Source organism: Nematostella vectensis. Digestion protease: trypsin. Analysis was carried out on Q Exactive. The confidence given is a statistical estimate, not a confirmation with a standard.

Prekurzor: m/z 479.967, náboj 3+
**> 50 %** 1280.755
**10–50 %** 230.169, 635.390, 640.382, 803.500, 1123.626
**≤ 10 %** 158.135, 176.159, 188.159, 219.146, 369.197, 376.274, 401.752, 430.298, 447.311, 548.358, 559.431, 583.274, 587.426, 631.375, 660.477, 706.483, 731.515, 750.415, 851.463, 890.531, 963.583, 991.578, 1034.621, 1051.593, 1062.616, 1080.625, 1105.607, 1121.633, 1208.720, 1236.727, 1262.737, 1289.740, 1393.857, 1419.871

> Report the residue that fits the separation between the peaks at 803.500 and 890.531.
The interval measures 87.031 and matches serine (S), residue mass 87.032.

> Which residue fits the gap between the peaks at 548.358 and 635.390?
The match is serine (S): gap 87.032, residue mass 87.032.

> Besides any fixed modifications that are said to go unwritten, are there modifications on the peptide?
Yes, this peptide has a TMT 6/10/11-plex tag on the N-terminus, a TMT 6/10/11-plex tag on K1 and a TMT 6/10/11-plex tag on K7.

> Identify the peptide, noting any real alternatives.
* [+229.1629]-K[+229.1629]TDSTAK[+229.1629] (firm, 99%)

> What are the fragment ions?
[(230.169, "cleaved tag"), (376.274, "y1"), (447.311, "y2"), (548.358, "y3"), (559.431, "a1"), (587.426, "b1"), (635.390, "y4"), (660.477, "a2"), (750.415, "y5"), (803.500, "b3"), (851.463, "y6"), (890.531, "b4"), (963.583, "a5"), (991.578, "b5"), (1034.621, "a6"), (1062.616, "b6")]

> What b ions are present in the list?
b1, b3, b4, b5 and b6.

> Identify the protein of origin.
Endophilin-A (NEMVEDRAFT_v1g194841, A7SYP4), residues 39 to 45.

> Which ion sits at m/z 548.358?
The signal at m/z 548.358 corresponds to y3, namely the last 3 residues (TAK), charge 1+.

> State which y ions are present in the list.
y1, y2, y3, y4, y5 and y6.